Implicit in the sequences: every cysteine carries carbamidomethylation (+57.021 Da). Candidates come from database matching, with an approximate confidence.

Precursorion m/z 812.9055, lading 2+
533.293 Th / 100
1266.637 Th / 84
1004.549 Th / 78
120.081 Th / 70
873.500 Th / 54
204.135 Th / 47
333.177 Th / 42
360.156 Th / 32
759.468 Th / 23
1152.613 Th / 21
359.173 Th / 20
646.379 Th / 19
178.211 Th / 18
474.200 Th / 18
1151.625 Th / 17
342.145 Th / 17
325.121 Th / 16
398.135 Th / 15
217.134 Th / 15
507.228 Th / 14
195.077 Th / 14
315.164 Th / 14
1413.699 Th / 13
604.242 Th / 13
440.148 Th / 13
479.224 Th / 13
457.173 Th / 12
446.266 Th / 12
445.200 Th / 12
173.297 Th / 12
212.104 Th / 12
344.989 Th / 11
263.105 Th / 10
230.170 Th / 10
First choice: NPFDFMNLISLEGK, high
Matched intensity: 83%; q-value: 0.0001; Observed mass: 1623.796 Da; Residues whose order the peaks leave open: N1-P2, G13-K14
Peak identities: 120.08 = immonium F | 195.08 = b2-NH3 | 204.14 = y2 | 212.10 = b2 | 263.11 = int(FD) | 315.16 = y3-H2O | 333.18 = y3 | 342.15 = b3-NH3 | 359.17 = b3 | 360.16 = int(PFD) | 446.27 = y4 | 457.17 = b4-NH3 | 474.20 = b4 | 507.23 = int(PFDF) | 533.29 = y5 | 604.24 = b5-NH3 | 646.38 = y6 | 759.47 = y7 | 873.50 = y8 | 1004.55 = y9 | 1151.63 = y10 | 1266.64 = y11 | 1413.70 = y12

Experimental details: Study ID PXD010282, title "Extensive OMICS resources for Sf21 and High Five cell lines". Organisms in this study: Spodoptera frugiperda and Trichoplusia ni. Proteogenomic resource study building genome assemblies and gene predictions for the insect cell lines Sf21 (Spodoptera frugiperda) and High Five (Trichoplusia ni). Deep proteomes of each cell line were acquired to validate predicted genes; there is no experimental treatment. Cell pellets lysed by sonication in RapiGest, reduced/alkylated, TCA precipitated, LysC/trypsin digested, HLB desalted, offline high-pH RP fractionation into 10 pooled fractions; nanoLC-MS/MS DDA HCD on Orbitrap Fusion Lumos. Recorded for this sample: strain: High Five; material: cells; extract: tryptic peptides, high pH reversed-phase prefractionated; method: MaxQuant Andromeda peak list, HCD FTMS. Digested with trypsin. Fragments with a clear isotope pattern were recalculated as singly charged ions.